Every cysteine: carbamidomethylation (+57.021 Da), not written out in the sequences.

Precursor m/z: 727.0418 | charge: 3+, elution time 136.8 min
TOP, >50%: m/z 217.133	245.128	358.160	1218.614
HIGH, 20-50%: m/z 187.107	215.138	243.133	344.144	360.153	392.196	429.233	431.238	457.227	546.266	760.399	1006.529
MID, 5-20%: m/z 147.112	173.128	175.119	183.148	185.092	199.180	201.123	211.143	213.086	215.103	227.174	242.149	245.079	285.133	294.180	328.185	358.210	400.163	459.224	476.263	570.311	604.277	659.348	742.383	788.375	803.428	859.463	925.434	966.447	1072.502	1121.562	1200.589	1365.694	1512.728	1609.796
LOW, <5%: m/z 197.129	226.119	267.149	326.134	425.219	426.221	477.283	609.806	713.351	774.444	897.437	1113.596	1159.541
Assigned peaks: 147.11 y1; 173.13 internal-VT-CO; 183.15 internal-LP-CO; 185.09 internal-PD-CO; 187.11 internal-DV-CO; 201.12 internal-VT; 211.14 internal-LP; 213.09 internal-PD; 215.10 internal-DV; 215.14 a2; 217.13 internal-PF-CO; 243.13 b2; 245.13 internal-PF; 285.13 internal-HF; 294.18 y2; 326.13 internal-EDV-H2O; 328.19 internal-DVL; 344.14 internal-EDV; 358.16 b3; 358.21 internal-LPF; 360.15 internal-FPD; 392.20 internal-PFF; 400.16 internal-DHF; 429.23 a4; 431.24 y3; 457.23 b4; 459.22 internal-PDFV; 546.27 y4; 570.31 b5; 604.28 internal-PFFPD; 609.81 y10 2+; 659.35 y5; 742.38 y6-H2O; 760.40 y6; 859.46 y7; 1006.53 y8; 1121.56 y9; 1200.59 y10-H2O; 1218.61 y10; 1365.69 y11; 1609.80 y13
Interpretation: IEDVLPFFPDFVTIDHFK (0.99)
Modified residues: none
Calculated mass: 2178.1037 Da
Explained intensity: 86%
Bonds covered: 15 of 17
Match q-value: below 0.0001
Source protein: Vacuolar protein sorting-associated protein 18 homolog (VPS18, Q9P253)
Organism: Homo sapiens
Order not fixed by the main ion series: I1-E2, P6-F7

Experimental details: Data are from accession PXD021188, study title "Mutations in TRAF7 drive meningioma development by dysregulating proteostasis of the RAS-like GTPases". The sample comes from Homo sapiens. Proteins were cut into peptides with trypsin. Instrument for these spectra: Q Exactive HF.